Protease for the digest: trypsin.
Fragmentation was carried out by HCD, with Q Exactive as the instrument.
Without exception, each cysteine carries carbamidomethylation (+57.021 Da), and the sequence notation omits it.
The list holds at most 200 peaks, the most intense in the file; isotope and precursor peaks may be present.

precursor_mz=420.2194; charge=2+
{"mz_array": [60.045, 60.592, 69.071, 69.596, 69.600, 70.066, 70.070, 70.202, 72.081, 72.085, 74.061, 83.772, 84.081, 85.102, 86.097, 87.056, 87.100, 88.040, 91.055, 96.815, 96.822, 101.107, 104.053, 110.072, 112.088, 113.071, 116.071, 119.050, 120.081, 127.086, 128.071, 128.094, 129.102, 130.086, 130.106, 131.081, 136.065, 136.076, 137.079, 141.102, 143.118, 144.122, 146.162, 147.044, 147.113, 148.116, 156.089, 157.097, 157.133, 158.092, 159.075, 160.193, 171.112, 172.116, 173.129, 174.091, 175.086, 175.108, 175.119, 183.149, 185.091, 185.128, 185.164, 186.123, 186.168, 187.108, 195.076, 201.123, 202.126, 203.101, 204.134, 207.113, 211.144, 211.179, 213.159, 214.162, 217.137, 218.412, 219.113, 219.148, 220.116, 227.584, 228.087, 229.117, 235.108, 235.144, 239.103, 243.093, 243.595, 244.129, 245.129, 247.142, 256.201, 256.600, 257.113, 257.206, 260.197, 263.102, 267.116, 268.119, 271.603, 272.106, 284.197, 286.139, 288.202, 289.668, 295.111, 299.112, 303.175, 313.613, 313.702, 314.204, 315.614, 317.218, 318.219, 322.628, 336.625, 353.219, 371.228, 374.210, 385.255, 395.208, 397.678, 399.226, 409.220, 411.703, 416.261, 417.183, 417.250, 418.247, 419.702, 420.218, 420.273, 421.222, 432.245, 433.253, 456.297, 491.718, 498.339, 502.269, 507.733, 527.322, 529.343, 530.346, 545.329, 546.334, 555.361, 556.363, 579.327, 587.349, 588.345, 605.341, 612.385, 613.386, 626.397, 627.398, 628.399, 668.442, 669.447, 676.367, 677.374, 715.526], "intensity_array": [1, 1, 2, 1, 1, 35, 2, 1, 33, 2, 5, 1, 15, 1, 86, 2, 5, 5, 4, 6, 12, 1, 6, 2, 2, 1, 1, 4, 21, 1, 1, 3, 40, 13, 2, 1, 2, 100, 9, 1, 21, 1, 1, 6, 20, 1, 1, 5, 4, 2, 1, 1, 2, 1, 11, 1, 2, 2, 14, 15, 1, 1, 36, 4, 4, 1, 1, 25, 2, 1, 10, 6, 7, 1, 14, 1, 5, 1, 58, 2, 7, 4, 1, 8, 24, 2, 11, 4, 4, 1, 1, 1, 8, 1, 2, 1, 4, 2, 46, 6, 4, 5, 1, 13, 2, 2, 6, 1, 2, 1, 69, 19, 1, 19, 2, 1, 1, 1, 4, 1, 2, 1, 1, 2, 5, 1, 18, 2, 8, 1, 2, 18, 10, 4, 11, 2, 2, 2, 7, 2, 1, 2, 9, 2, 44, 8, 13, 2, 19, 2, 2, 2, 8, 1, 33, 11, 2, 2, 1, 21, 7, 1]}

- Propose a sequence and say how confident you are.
    YMLDGLK (0.99)

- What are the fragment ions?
  y1 at 147.113 | y2 at 260.197 | y3 at 317.218 | y4 at 432.245 | y5 at 545.329 | y6 at 676.367 | b2 at 295.111 | y1-18 at 129.102 | y1-17 at 130.086 | y5-18 at 527.322 | a2 at 267.116 | parent-17(2+) at 411.703 | parent(2+) at 420.218 | int(LDG) at 286.139 | int(LDGL) at 399.226 | int(MLDG) at 417.183 | immonium K-17 at 84.081 | immonium L/I at 86.097 | immonium D at 88.040 | immonium K at 101.107 | immonium M at 104.053 | immonium Y at 136.076 | immonium L/I M+1 at 87.100 | y1-18 M+1 at 130.106 | immonium Y M+1 at 137.079 | y1 M+1 at 148.116 | a2 M+1 at 268.119 | y3 M+1 at 318.219 | y4 M+1 at 433.253 | y5 M+1 at 546.334 | y6 M+1 at 677.374

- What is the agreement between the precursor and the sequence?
  From the calculated m/z, 420.2202, an error of -1.9 ppm follows.

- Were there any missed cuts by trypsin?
  Zero.

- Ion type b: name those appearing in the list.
  b2.

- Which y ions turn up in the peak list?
  y1, y2, y3, y4, y5 and y6.